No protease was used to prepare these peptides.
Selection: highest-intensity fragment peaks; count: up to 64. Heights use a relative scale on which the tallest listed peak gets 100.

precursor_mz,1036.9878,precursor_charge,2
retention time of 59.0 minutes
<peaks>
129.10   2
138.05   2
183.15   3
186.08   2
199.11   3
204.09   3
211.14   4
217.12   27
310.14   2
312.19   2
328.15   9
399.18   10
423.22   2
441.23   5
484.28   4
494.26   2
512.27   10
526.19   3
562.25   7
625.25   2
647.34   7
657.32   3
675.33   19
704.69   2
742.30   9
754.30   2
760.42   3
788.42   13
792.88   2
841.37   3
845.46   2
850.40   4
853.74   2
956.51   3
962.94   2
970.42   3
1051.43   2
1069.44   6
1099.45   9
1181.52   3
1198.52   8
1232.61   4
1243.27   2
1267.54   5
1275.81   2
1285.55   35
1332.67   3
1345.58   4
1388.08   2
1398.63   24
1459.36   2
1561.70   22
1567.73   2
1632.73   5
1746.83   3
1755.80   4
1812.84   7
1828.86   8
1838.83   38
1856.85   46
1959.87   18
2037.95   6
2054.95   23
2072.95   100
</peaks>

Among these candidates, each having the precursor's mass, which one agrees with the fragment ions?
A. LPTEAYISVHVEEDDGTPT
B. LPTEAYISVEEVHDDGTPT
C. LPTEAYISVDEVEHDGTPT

LPTEAYISVEEVHDDGTPT, candidate B. Count of matched b and y ions: 16 for A, 20 for B and 16 for C.

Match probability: 0.99
Interpreted peaks: a2 (183.15), y2-H2O (199.11), b2 (211.14), y2 (217.12), internal-PTE-H2O (310.14), b3 (312.19), internal-PTE (328.15), internal-PTEA (399.18), b4-H2O (423.22), b4 (441.23), a5 (484.28), b5-H2O (494.26), b5 (512.27), internal-PTEAY (562.25), a6 (647.34), b6-H2O (657.32), b6 (675.33), y7 (742.30), a7 (760.42), b7 (788.42), y8 (841.37), b9-H2O (956.51), y9 (970.42), y10 (1099.45), y11 (1198.52), b11 (1232.61), y12-H2O (1267.54), y12 (1285.55), y13 (1398.63), y14 (1561.70), y15 (1632.73), b16 (1755.80), a17 (1828.86), b17-H2O (1838.83), b17 (1856.85), y18 (1959.87), precursor (2072.95)